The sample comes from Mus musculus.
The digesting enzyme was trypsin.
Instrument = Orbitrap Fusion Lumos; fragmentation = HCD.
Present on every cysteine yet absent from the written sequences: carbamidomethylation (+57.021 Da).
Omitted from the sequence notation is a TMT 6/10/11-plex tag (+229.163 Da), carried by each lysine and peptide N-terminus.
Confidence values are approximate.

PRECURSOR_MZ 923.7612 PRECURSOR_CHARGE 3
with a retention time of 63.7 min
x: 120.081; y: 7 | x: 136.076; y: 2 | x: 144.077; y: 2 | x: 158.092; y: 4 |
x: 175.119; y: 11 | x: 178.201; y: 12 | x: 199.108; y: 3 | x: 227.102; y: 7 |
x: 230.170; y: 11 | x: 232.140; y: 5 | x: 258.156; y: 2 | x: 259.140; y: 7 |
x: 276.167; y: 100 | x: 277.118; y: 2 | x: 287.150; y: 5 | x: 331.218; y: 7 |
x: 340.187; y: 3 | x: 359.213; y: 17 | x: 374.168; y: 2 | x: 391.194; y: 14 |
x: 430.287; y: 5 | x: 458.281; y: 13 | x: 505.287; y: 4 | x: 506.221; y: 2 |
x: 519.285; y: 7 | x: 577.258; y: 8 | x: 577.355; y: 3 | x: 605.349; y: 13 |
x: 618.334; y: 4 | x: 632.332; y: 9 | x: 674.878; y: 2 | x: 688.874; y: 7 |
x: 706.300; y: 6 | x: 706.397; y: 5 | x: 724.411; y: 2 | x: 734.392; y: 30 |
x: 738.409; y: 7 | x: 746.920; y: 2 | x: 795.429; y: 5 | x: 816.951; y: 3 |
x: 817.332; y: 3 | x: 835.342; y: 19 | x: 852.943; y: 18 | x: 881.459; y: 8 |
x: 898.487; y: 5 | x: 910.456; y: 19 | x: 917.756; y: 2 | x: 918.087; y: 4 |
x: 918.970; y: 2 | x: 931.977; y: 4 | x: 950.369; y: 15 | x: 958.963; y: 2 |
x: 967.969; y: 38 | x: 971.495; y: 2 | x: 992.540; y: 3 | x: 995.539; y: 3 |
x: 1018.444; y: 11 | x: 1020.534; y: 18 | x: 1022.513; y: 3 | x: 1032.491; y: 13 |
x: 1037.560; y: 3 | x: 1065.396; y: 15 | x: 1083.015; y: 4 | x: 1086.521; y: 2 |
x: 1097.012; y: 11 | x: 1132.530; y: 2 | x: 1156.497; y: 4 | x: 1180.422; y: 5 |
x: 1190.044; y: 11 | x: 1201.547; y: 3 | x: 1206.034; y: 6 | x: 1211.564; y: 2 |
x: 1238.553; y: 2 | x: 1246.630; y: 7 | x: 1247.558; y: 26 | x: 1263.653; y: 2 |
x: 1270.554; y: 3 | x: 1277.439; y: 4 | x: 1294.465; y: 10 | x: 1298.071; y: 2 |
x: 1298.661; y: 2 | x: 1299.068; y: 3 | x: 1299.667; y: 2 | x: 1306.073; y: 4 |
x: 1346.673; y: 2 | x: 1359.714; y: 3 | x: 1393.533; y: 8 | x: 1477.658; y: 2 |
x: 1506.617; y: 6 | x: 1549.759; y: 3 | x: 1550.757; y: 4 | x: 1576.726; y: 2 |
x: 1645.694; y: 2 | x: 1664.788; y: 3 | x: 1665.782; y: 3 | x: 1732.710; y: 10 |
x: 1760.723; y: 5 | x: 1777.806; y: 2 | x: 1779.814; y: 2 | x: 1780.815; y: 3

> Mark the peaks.
| m/z | ion |
|---|---|
| 175.119 | y1 |
| 276.167 | y2 |
| 391.194 | y3 |
| 506.221 | y4 |
| 577.258 | y5 |
| 706.300 | y6 |
| 835.342 | y7 |
| 950.369 | y8 |
| 1065.396 | y9 |
| 1180.422 | y10 |
| 1294.465 | y11 |
| 1393.533 | y12 |
| 1506.617 | y13 |
| 1732.710 | y15 |
| 1018.444 | y17++ |
| 1156.497 | y19++ |
| 1206.034 | y20++ |
| 359.213 | b1 |
| 458.281 | b2 |
| 605.349 | b3 |
| 734.392 | b4 |
| 881.459 | b5 |
| 1037.560 | b6 |
| 519.285 | b6++ |
| 1263.653 | b8 |
| 632.332 | b8++ |
| 688.874 | b9++ |
| 738.409 | b10++ |
| 795.429 | b11++ |
| 852.943 | b12++ |
| 910.456 | b13++ |
| 967.969 | b14++ |
| 1032.491 | b15++ |
| 1097.012 | b16++ |
| 1132.530 | b17++ |
| 1190.044 | b18++ |
| 1247.558 | b19++ |
| 1298.071 | b20++ |
| 158.092 | y1-NH3 |
| 258.156 | y2-H2O |
| 259.140 | y2-NH3 |
| 374.168 | y3-NH3 |
| 817.332 | y7-H2O |
| 1277.439 | y11-NH3 |
| 1020.534 | b6-NH3 |
| 1246.630 | b8-NH3 |
| 1359.714 | b9-NH3 |
| 958.963 | b14-H2O++ |
| 1238.553 | b19-H2O++ |
| 331.218 | a1 |
| 430.287 | a2 |
| 577.355 | a3 |
| 706.397 | a4 |
| 917.756 | parent-H2O+++ |
| 918.087 | parent-NH3+++ |
| 199.108 | int. PE-CO |
| 227.102 | int. PE |
| 277.118 | int. FE |
| 340.187 | int. PEL |
| 120.081 | Imm-F |
| 230.170 | intact tag |

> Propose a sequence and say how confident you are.
#1 EVFEFRPELVNDDDEEADDTR [confident]

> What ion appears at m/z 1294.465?
mz=1294.465; ion=y11; description=the last 11 residues (NDDDEEADDTR), charge 1+

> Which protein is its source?
Zinc finger CCCH domain-containing protein 15 (Zc3h15, Q3TIV5), residues 293 to 313.

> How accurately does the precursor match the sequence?
Against the calculated m/z of 923.7611, the error is +0.1 ppm.

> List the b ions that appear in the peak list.
b1, b2, b3, b4, b5, b6, b8, b9, b10, b11, b12, b13, b14, b15, b16, b17, b18, b19 and b20.